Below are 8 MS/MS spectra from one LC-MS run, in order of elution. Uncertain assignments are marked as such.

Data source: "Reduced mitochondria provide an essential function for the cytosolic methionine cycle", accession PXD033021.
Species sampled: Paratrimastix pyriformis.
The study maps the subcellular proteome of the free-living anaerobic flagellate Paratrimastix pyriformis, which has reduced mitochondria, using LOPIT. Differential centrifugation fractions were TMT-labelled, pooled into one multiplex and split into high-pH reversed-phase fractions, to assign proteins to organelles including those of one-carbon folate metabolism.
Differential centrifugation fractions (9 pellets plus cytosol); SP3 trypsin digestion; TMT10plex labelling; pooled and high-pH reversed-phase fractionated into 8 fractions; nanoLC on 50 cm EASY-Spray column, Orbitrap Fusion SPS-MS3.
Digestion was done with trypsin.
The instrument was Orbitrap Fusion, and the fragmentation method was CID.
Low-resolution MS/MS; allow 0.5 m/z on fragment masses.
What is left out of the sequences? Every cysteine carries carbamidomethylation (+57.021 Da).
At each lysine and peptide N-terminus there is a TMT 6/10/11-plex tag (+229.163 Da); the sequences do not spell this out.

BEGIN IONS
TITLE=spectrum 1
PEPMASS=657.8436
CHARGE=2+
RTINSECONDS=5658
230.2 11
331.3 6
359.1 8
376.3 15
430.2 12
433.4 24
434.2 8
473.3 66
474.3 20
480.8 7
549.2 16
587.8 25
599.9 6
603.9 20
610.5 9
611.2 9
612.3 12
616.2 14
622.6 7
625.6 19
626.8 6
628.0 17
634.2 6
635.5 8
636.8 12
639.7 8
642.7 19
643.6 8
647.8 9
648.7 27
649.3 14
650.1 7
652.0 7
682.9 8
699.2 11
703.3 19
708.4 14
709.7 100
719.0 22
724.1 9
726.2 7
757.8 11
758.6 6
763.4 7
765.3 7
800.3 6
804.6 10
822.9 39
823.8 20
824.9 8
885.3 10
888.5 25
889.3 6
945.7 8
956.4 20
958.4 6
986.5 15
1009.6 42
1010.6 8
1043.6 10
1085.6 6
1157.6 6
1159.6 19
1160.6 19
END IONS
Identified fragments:
ion	m/z
y5	612.3
y6 +S	699.2
y7 +W	885.3
y8 +A	956.4
b1 +E	359.1
b2 +A	430.2
b3 +W	616.2
b4 +S	703.3
b5 +P	800.3
b6 +W	986.5
b7 +G	1043.6
a1	331.3
a6	958.4
precursor-18^2	648.7
Candidate peptides:
#1 EAWSPWGPR: 90%
Calculated mass: 1313.6720 Da; Precursor error: +0.5 ppm; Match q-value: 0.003; Protein: Lupus brain antigen (PAPYR_5021, A0ABQ8UKL9); Taxon: Paratrimastix pyriformis; Measured neutral mass: 1313.673 Da; Order taken from the database: P8-R9

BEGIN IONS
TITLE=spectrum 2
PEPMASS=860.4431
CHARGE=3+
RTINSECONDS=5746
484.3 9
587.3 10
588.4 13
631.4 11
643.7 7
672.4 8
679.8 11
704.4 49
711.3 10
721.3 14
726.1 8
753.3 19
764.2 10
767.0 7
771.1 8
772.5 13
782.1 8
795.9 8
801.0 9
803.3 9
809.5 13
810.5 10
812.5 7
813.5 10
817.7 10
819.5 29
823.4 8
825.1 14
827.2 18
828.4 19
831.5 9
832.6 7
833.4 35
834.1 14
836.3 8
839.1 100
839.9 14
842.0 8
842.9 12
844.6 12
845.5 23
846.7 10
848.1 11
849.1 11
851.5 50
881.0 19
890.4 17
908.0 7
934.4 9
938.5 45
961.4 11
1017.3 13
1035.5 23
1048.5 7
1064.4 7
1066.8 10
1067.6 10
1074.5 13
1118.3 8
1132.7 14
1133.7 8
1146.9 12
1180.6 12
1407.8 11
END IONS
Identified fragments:
ion	m/z
y4	484.3
y7 +N(deam)GY	819.5
y8 +A	890.4
y9 +A	961.4
y10 +L	1074.5
y13 +GEM(ox)	1407.8
y15^2 +TH	823.4
b5	672.4
b7 +VY	934.4
b8 +T	1035.5
b11^2 +HGE	679.8
b14^2 +M(ox)LA	845.5
b15^2 +A	881.0
b16^2 +N(deam)	938.5
b18^2 +GY	1048.5
b13-18^2	801.0
y6 or y13^2	704.4
b12^2 or b6-18	753.3
y21^2 or b20^2	1146.9
Candidate peptides:
#1 GTGVQVYTHGEM(ox)LAAN(deam)GYPVLR: 99%
Calculated mass: 2578.3053 Da; Precursor error: +0.9 ppm; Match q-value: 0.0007; Measured neutral mass: 2578.307 Da; Order taken from the database: G1-Q5, V6-Y7, G10-E11, G17-Y18, P19-R22

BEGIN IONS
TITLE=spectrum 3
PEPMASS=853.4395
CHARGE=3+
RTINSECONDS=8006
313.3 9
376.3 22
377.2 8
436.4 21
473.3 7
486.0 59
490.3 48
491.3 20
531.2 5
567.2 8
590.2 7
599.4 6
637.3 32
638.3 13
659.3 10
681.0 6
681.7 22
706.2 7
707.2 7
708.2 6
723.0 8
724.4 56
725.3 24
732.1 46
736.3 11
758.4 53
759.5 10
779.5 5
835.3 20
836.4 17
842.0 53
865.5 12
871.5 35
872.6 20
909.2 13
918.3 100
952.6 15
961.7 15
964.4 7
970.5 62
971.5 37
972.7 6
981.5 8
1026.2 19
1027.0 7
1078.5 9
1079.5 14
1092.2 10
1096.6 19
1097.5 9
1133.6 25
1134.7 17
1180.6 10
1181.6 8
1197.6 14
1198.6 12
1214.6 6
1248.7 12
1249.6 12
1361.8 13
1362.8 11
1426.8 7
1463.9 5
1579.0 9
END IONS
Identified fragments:
ion	m/z
y1 +K	376.3
y2 +N	490.3
y3 +F	637.3
y4 +S	724.4
y6 +QE	981.5
y7 +D	1096.6
y8 +T	1197.6
y8^2	599.4
b3 +DAN(deam)	531.2
b5 +GA	659.3
b6 +V	758.4
b7 +L	871.5
b7^2	436.4
b8 +V	970.5
b8^2	486.0
b9 +Y	1133.6
b9^2	567.2
b10 +D	1248.7
b11 +I	1361.8
b11^2	681.7
b12^2 +T	732.1
b15^2 +DQE	918.3
b16^2 +S	961.7
b18^2 +FN	1092.2
y2-17	473.3
y6-17	964.4
y7-18	1078.5
y7-17	1079.5
y8-17	1180.6
b12-18^2	723.0
b15-18^2	909.2
b17-18^2	1026.2
b16-18^2 or b8-18	952.6
y1+i	377.2
y2+i	491.3
y3+i	638.3
y4+i	725.3
b6+i	759.5
b7+i	872.6
b8+i	971.5
y7+i	1097.5
b9+i	1134.7
y8-17+i	1181.6
y8+i	1198.6
b10+i	1249.6
b11+i	1362.8
Candidate peptides:
#1 DAN(deam)GAVLVYDITDQESFNK: 95%
Calculated mass: 2557.2954 Da; Precursor error: +0.5 ppm; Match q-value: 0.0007; Protein: Ras-related protein Rab-21 (PAPYR_3603, A0ABQ8UM07); Taxon: Paratrimastix pyriformis; Measured neutral mass: 2557.297 Da; Order taken from the database: D1-N3, G4-A5, Q14-E15

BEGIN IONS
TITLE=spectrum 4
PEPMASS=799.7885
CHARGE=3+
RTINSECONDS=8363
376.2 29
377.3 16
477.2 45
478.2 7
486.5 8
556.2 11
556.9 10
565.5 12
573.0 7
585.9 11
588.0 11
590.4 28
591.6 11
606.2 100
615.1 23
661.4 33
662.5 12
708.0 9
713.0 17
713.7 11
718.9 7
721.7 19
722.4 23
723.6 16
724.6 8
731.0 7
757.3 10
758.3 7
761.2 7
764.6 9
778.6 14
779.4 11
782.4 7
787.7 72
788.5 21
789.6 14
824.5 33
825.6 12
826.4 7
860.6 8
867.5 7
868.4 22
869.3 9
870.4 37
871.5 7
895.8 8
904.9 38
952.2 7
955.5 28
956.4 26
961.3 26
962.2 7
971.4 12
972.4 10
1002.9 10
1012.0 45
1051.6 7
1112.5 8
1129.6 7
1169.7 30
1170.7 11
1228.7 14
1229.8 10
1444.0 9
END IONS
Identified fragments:
ion	m/z
y1 +K	376.2
y2 +T	477.2
y3 +L	590.4
y4 +A	661.4
y5 +Y	824.5
y6 +M	955.5
y8 +N(deam)V	1169.7
y12^2	764.6
b6	870.4
b9 +TGT	1129.6
b9^2	565.5
b10 +V	1228.7
b10^2	615.1
b13^2 +N(deam)VM	787.7
b15^2 +YA	904.9
b16^2 +L	961.3
b17^2 +T	1012.0
b9-17	1112.5
b10-18^2	606.2
b12-18^2	713.0
b13-18^2	778.6
b16-18^2	952.2
y2+i	478.2
y4+i	662.5
y5+i	825.6
b6+i	871.5
y8+i	1170.7
b10+i	1229.8
Candidate peptides:
#1 VVNTNITGTVN(deam)VMYALTK: 95%
Calculated mass: 2396.3391 Da; Precursor error: +1.9 ppm; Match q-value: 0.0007; Protein: 40S ribosomal protein S18 (PAPYR_10026, A0ABQ8U6V7); Taxon: Paratrimastix pyriformis; Measured neutral mass: 2396.344 Da; Order taken from the database: V1-I6, T7-T9, N11-V12

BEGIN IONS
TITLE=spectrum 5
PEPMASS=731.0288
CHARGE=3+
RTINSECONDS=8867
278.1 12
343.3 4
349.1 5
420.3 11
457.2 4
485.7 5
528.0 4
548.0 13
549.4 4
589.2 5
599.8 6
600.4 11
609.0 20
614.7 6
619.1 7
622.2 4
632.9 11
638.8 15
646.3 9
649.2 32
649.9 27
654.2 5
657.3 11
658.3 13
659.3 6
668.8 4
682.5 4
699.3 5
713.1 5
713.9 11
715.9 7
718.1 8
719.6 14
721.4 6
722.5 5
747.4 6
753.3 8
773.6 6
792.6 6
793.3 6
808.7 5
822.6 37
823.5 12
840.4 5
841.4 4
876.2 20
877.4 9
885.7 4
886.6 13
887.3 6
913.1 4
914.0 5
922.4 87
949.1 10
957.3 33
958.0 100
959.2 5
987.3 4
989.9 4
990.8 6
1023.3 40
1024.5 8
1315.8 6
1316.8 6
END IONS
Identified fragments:
ion	m/z
y2 +MQ	278.1
y3 +A	349.1
y4 +A	420.3
y5 +Q	548.0
y6 +A	619.1
y7 +Q	747.4
y8 +E	876.2
b4	654.2
b5 +V	753.3
b6 +S	840.4
b7 +F	987.3
b9^2 +QT	609.0
b10 +V	1315.8
b10^2	658.3
b13^2 +EQA	822.6
b14^2 +Q	886.6
b15^2 +A	922.4
b16^2 +A	957.3
b17^2 +M	1023.3
b9-18^2	599.8
b10-18^2	649.2
b11-18^2	713.9
b10+i	1316.8
Candidate peptides:
#1 GFGYVSFQTVEQAQAAMQ: 99%
Calculated mass: 2190.0618 Da; Precursor error: +1.2 ppm; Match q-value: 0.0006; Protein: Nucleolin S homeolog (PAPYR_8034, A0ABQ8UBH7); Taxon: Paratrimastix pyriformis; Measured neutral mass: 2190.065 Da; Peptide ends: one end was not made by the enzyme; Order taken from the database: G1-Y4, Q8-T9

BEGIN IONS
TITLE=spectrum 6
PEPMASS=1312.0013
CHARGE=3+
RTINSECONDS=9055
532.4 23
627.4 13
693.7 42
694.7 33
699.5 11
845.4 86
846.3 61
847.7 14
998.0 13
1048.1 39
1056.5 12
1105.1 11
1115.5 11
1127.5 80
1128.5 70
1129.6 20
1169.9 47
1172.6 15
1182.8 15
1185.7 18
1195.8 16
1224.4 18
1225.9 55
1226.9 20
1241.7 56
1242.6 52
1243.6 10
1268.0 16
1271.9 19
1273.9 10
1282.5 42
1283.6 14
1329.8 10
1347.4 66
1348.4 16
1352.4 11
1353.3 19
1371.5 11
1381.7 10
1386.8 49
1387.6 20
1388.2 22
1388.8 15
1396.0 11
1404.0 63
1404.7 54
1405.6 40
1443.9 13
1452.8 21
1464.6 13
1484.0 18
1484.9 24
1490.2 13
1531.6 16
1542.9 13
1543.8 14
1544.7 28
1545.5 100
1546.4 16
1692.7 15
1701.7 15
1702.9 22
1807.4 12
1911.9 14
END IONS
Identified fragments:
ion	m/z
y4	532.4
y7 +PSE	845.4
y10 +PGQ	1127.5
y11 +N	1241.7
b8	1386.8
b8^2	693.7
b10 +GV	1542.9
b11 +C	1702.9
b13^2 +EY	998.0
b17^2	1225.9
b18^2 +L	1282.5
b20^2 +EN	1404.0
b23^2 +PGQ	1544.7
b26^2 +PSE	1701.7
b9 or b21-17^2	1443.9
y10+i	1128.5
y11+i	1242.6
b8+i	1387.6
b10+i	1543.8
Candidate peptides:
#1 KFYSTVSN(deam)GVCEYVNEILENPGQPSEPLFR via the M+1 peak: 65%
Measured neutral mass: 3932.982 Da (M+1 peak)

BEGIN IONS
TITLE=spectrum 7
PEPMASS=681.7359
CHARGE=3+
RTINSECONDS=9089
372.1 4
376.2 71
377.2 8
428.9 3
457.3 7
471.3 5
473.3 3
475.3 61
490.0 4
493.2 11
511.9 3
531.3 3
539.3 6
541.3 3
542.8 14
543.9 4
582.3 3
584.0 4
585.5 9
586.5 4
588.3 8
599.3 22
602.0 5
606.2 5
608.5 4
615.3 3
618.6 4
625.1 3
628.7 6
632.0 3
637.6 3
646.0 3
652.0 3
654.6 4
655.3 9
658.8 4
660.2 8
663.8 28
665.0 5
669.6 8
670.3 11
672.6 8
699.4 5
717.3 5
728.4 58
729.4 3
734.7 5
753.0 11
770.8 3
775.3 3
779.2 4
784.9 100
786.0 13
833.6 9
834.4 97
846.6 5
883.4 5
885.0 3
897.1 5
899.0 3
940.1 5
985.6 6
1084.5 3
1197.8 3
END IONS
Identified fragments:
ion	m/z
y1 +K	376.2
y2 +V	475.3
y3 +L	588.3
y4 +E	717.3
y5 +E	846.6
b9	985.6
b9^2	493.2
b10 +V	1084.5
b10^2	542.8
b11 +I	1197.8
b11^2	599.3
b12^2 +E	663.8
b13^2 +E	728.4
b15^2 +LV	834.4
y4-18	699.4
b12-18^2 or b12-17^2	655.3
y13^2 or b14^2	784.9
y1+i	377.2
Candidate peptides:
#1 GMGAPSAAIVIEELVK: 99%
Calculated mass: 2042.1851 Da; Precursor error: +0.4 ppm; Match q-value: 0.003; Protein: Purine nucleoside phosphorylase DeoD-type (PAPYR_8343, A0ABQ8UCD8); Taxon: Paratrimastix pyriformis; Measured neutral mass: 2042.186 Da; Peptide ends: one end was not made by the enzyme; Order taken from the database: G1-I9

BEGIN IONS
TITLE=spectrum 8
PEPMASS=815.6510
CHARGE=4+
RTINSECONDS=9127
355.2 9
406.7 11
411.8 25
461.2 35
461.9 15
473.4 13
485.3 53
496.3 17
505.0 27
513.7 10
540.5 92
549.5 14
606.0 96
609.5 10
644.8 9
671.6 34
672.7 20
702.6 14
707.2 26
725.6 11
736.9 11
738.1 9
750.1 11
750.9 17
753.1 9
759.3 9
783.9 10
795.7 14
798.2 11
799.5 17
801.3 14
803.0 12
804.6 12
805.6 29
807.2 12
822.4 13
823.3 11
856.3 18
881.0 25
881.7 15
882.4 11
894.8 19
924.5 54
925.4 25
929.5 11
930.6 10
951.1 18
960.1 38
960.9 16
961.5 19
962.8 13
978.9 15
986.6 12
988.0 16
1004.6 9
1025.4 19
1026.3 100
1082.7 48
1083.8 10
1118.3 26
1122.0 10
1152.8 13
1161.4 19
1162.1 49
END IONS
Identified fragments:
ion	m/z
y4	496.3
y6 +W(kyn)L	799.5
y7 +G	856.3
y16^2	881.0
y17^2 +S	924.5
y18^2 +A	960.1
y19^2 +M	1025.4
y22^2 +SAL	1161.4
b3 +SPA	485.3
b10	1026.3
b12^2 +AL	606.0
b13^2 +M	671.6
b20^2	986.6
b8-18	822.4
Candidate peptides:
#1 SPAPGGGSVSALMASCGAALGEM(ox)VGW(kyn)LTYGR: 85%
Calculated mass: 3258.5674 Da; Precursor error: +2.3 ppm; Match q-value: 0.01; Protein: Formimidoyltransferase-cyclodeaminase (PAPYR_10839, A0ABQ8U6W1); Taxon: Paratrimastix pyriformis; Measured neutral mass: 3258.575 Da; Order taken from the database: S1-A3, P4-V9, A11-L12, C16-L20, G21-V24, W26-L27, T28-R31